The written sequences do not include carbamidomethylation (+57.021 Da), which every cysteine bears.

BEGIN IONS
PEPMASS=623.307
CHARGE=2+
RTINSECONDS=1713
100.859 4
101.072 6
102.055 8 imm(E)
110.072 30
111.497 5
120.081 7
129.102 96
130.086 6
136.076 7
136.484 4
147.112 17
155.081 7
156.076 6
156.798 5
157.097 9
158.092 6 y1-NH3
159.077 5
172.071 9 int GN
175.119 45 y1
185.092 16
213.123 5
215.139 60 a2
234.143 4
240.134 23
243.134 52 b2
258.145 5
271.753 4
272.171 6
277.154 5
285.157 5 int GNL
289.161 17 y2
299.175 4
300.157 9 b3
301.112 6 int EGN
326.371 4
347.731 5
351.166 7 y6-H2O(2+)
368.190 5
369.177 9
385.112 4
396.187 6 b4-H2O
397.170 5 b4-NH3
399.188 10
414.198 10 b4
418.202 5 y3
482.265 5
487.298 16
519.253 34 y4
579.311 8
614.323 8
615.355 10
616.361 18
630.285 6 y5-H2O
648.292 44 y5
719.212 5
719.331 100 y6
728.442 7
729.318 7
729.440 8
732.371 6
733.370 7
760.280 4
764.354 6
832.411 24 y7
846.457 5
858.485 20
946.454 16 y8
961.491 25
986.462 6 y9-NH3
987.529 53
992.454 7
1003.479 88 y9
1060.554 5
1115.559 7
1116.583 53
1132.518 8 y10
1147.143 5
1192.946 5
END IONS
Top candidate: LEGNLAETENR
Chance of being right: 0.99
Modified residues: none; Bonds covered: 10 of 10; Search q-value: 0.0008; Protein: Keratin, type I cytoskeletal 17 (KRT17, Q04695); Protein positions: 324-334; Neutral mass: 1244.599 Da; Order taken from the database: none

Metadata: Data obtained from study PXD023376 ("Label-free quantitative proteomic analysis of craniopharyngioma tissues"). Taxon: Homo sapiens. Experimental condition: material: tumor tissue; clinical group: adamantinomatous craniopharyngioma. Peptides were produced with trypsin as the protease. Acquired on Q Exactive Plus with HCD.